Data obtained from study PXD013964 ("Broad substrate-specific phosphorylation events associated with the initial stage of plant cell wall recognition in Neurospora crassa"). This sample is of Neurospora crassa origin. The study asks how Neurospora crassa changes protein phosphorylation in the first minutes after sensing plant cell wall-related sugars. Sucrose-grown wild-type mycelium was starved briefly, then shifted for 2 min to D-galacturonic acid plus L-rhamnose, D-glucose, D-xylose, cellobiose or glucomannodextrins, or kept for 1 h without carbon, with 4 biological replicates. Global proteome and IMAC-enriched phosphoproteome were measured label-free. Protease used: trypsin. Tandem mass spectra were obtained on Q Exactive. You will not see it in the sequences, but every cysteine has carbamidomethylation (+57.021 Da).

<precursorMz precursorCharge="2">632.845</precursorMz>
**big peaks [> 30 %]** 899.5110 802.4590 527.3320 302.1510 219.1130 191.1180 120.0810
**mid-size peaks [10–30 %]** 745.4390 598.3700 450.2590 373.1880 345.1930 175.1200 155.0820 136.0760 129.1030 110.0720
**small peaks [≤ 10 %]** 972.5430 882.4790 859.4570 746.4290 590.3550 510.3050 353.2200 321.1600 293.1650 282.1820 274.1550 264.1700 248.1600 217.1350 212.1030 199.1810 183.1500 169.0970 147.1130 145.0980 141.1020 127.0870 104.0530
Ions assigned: 175.1200 = y1; 527.3320 = y5; 598.3700 = y6; 745.4390 = y7; 802.4590 = y8; 899.5110 = y9; 450.2590 = y9^2+; 219.1130 = b2; 510.3050 = y5-NH3; 882.4790 = y9-NH3; 191.1180 = a2; 127.0870 = int PG-CO; 141.1020 = int AP-CO; 155.0820 = int PG; 169.0970 = int AP; 282.1820 = int PAL; 302.1510 = int FPG; 353.2200 = int APAL; 373.1880 = int PGFA; 120.0810 = Imm-F
Best match: AFFPGFAPALAR (high, 99%)
Calculated mass: 1263.6764 Da
Intensity explained: 81%
Backbone bonds with an ion: 7 of 11
Protein: Carnitine/acyl carnitine carrier (NCU07263, Q7S952)
Location: 307-318
Taxon: Neurospora crassa
Observed mass: 1263.675 Da
Order taken from the database: A1-F2, P8-A11